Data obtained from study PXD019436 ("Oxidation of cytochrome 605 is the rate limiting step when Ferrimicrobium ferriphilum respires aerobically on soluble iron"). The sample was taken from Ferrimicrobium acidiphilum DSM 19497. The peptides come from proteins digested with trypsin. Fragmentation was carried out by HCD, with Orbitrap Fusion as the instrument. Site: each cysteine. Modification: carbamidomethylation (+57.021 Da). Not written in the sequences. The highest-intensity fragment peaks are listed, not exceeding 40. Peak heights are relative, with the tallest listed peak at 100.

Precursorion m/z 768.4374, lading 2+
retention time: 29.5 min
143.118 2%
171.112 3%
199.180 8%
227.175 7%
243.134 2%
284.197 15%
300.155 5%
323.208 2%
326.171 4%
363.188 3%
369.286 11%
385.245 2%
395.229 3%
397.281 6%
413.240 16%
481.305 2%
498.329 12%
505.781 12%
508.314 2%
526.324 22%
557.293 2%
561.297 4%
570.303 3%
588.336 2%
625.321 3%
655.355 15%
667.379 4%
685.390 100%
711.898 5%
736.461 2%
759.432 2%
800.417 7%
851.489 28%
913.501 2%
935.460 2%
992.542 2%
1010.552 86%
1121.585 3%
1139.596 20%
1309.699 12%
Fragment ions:
| m/z | ion |
|---|---|
| 143.12 | internal LG-CO |
| 171.11 | internal LG |
| 199.18 | a2 |
| 227.18 | b2 |
| 243.13 | internal LE |
| 284.20 | b3 |
| 300.16 | internal GLE |
| 323.21 | internal PPK |
| 326.17 | internal PID |
| 363.19 | y3 |
| 369.29 | a4 |
| 397.28 | b4 |
| 413.24 | internal LGLE |
| 498.33 | a5 |
| 505.78 | y9++ |
| 508.31 | b5-H2O |
| 526.32 | b5 |
| 561.30 | y10-H2O++ |
| 570.30 | y10++ |
| 588.34 | y5 |
| 655.36 | y12++ |
| 667.38 | y6-H2O |
| 685.39 | y6 |
| 711.90 | y13++ |
| 736.46 | b7 |
| 759.43 | precursor-H2O++ |
| 800.42 | y7 |
| 851.49 | b8 |
| 913.50 | y8 |
| 992.54 | y9-H2O |
| 1010.55 | y9 |
| 1121.59 | y10-H2O |
| 1139.60 | y10 |
| 1309.70 | y12 |
Top hit: LLGLEPIDPPKSEK
Confidence: 99%
Mods: none
Elemental formula: C70H118N16O22
Precursor error: -0.3 ppm
Intensity explained: 97%
Bonds covered: 10 of 13
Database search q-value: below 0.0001
From protein: Cytochrome c oxidase subunit 1 (ctaD2, A0A0D8FS82)
Location: 96-109
Measured neutral mass: 1534.860 Da